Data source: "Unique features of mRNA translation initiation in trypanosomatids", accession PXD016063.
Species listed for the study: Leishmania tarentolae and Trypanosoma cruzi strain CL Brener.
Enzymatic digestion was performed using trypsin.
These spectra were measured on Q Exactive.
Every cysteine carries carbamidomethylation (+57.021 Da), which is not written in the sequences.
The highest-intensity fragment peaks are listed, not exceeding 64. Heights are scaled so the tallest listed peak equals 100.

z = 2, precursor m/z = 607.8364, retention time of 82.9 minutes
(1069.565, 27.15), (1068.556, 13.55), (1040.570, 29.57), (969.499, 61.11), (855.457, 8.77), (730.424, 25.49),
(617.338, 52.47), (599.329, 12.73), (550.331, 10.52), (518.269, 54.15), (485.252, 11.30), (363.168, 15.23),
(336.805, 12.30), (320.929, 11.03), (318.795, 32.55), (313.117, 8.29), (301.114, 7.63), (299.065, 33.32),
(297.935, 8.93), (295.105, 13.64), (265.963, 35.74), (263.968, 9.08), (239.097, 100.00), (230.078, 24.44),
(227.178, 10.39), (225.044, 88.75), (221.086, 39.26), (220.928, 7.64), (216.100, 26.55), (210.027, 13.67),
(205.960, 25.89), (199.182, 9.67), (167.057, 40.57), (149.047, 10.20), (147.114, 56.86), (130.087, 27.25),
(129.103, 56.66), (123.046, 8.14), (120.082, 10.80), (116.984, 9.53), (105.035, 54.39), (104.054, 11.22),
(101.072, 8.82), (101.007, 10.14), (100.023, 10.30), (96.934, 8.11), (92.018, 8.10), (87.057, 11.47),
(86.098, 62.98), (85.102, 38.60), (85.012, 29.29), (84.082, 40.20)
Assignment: DNALRVWNVK
Confidence in the match: 0.99
Calculated monoisotopic mass: 1213.6568 Da | Precursor mass error: +1.2 ppm | Intensity explained: 32% | Bond coverage: 6 of 9 | Neutral mass: 1213.658 Da | Order taken from the database: L4-W7
Annotated peaks:
84.082  imm. K-NH3
86.098  imm. L/I
87.057  imm. N
129.103  y1-H2O
130.087  y1-NH3
147.114  y1
230.078  b2
301.114  b3
485.252  b8++
550.331  y9++
599.329  precursor-NH3++
855.457  b7
969.499  b8
1040.570  a9
1068.556  b9